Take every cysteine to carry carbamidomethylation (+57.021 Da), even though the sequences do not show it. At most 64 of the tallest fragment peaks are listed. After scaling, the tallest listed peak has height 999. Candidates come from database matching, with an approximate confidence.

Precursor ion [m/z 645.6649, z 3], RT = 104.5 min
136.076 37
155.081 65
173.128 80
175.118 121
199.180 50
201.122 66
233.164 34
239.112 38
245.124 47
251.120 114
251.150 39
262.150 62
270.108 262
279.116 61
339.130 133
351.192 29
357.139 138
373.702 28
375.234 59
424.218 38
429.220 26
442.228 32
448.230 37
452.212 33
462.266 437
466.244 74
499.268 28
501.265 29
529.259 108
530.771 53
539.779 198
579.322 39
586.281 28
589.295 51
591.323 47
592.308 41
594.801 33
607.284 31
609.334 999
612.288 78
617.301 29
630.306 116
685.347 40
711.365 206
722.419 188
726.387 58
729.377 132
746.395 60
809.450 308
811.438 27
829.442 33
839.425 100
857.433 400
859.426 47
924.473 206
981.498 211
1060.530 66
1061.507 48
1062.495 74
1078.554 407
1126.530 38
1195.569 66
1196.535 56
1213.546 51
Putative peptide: MFIHTVQPGDSLFSISR (confidence 99%)
Chemical formula: C87H135N23O25S; Calculated mass: 1933.9720 Da; Precursor error: +0.4 ppm; Intensity explained: 81%; Backbone bonds with an ion: 14 of 16; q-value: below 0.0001; From protein: Spore cortex lytic enzyme (BATR1942_00375, A0ABN3Z4V8); Position in protein: 1-17; Protein's organism: Bacillus atrophaeus; Precursor neutral mass: 1933.973 Da; Stretches of unproven order: M1-F2, I3-H4
Labelled peaks:
- y1, 175.118
- y2, 262.150
- y3, 375.234
- y4, 462.266
- y5, 609.334
- y6, 722.419
- y7, 809.450
- y8, 924.473
- y9, 981.498
- y10, 1078.554
- y10++, 539.779
- b2, 279.116
- b4, 529.259
- b5, 630.306
- b6, 729.377
- b7, 857.433
- b7++, 429.220
- b10, 1126.530
- b11++, 607.284
- y2-NH3, 245.124
- y5-H2O, 591.323
- y5-NH3, 592.308
- y10-H2O++, 530.771
- y11-H2O++, 594.801
- b6-H2O, 711.365
- b7-H2O, 839.425
- b11-NH3, 1196.535
- a2, 251.120
- a4, 501.265
- a7, 829.442
- internal PG, 155.081
- internal TV-CO, 173.128
- internal TV, 201.122
- internal HT, 239.112
- internal IH, 251.150
- internal PGD, 270.108
- internal PGDS, 357.139
- internal FIHT, 499.268

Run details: The sample was obtained from Bacillus atrophaeus ATCC 9372. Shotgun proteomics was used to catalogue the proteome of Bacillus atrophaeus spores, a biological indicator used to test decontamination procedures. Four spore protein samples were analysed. enzyme=trypsin. The instrument in this experiment was Q Exactive HF.